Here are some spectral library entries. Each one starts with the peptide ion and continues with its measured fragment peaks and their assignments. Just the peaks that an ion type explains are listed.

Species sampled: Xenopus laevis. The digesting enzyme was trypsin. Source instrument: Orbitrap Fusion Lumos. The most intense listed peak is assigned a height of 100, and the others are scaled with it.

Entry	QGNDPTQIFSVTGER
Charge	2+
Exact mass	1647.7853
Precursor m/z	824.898
peak_mz  Intensity  ion
101.071  18  a1
120.081  8  imm. F
158.093  13  a2
168.077  17  b2-H2O
169.062  21  b2-NH3
171.112  32  int(PT-CO)
175.118  40  y1
181.097  18  int(PT-H2O)
186.087  27  b2
199.107  24  int(PT)
282.119  23  b3-H2O
283.104  76  b3-NH3
309.156  26  int(PTQ-H2O)
327.167  40  int(PTQ)
361.183  30  y3
397.147  100  b4-H2O
398.134  44  b4-NH3
415.155  29  b4
462.231  45  y4
495.184  15  b5-NH3
561.302  13  y5
596.235  19  b6-NH3
648.330  53  y6
795.399  67  y7
815.894  17  prec-H2O++
908.483  48  y8
1036.538  24  y9
1137.596  19  y10
1234.636  58  y11
//
Reliability: 0.99

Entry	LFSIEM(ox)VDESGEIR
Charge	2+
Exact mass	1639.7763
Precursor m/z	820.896
peak_mz  Intensity  ion
120.081  44  imm. F
173.128  43  int(SI-CO)
175.119  17  y1
201.123  16  int(SI)
233.165  100  a2
235.108  10  int(FS)
259.076  14  int(EM(ox)-H2O)
261.160  59  b2
277.083  8  int(EM(ox))
288.203  28  y2
330.180  60  b3-H2O
348.192  40  b3
474.270  13  y4
561.301  20  y5
690.341  29  y6
805.369  38  y7
904.432  20  y8
987.477  12  y9-CH4SO
1051.467  15  y9
1116.512  29  y10-CH4SO
1180.516  16  y10
1316.630  15  y12-CH4SO
//
Reliability: 0.99

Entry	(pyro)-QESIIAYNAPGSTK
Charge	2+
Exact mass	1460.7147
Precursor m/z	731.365
peak_mz  Intensity  ion
129.102  29  y1-H2O
130.085  6  y1-NH3
136.075  10  imm. Y
147.112  18  y1
173.128  37  int(SI-CO)
185.128  10  int(IA)
201.123  12  int(SI)
227.176  11  int(II)
241.082  9  b2
248.160  11  y2
310.108  10  b3-H2O
328.113  16  b3
392.214  14  y4
413.203  70  a4
423.188  38  b4-H2O
441.198  66  b4
489.267  100  y5
554.284  11  b5
560.302  22  y6
674.352  15  y7
837.403  26  y8
908.438  37  y9
1021.527  11  y10
//
Reliability: 0.99

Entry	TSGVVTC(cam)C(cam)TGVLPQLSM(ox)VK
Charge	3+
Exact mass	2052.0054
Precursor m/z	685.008
peak_mz  Intensity  ion
101.071  3  imm. Q
129.102  18  y1-H2O
130.085  5  y1-NH3
133.043  11  imm. C(cam)
147.113  10  y1
157.098  3  int(GV)
161.091  12  a2
189.087  17  b2
198.124  6  int(PQ-CO)
201.123  6  int(VT)
226.118  27  int(PQ)
228.098  14  b3-H2O
244.130  5  int(SGV)
246.108  14  b3
262.086  8  int(TC(cam))
317.182  20  a4
319.106  5  int(C(cam)TG)
327.167  7  b4-H2O
339.203  12  int(LPQ)
345.177  20  b4
377.725  5  y7-CH4SO++
393.220  6  y3
409.726  42  y7++
416.250  9  a5
422.115  7  int(TC(cam)C(cam))
426.236  12  b5-H2O
444.246  14  b5
480.249  15  y4
527.286  5  b6-H2O
529.333  9  y5-CH4SO
545.288  5  b6
573.270  5  int(PQLSM(ox))
593.334  20  y5
672.337  8  int(PQLSM(ox)V)
704.364  5  y6-NH3
721.393  12  y6
754.446  49  y7-CH4SO
818.443  100  y7
931.534  10  y8
1005.411  8  b10-H2O
1023.421  16  b10
1122.486  10  b11
//
Reliability: 0.99

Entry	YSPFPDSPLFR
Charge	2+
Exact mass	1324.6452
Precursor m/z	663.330
peak_mz  Intensity  ion
120.080  14  imm. F
136.075  19  imm. Y
157.097  9  int(SP-CO)
175.118  9  y1
185.092  11  int(SP)
217.133  100  int(PF-CO)
223.107  20  a2
245.128  43  int(PF)
251.102  11  b2
332.161  9  int(SPF)
619.354  21  y5
734.383  8  y6
831.435  60  y7
978.499  9  y8
1075.564  8  y9
//
Reliability: 0.99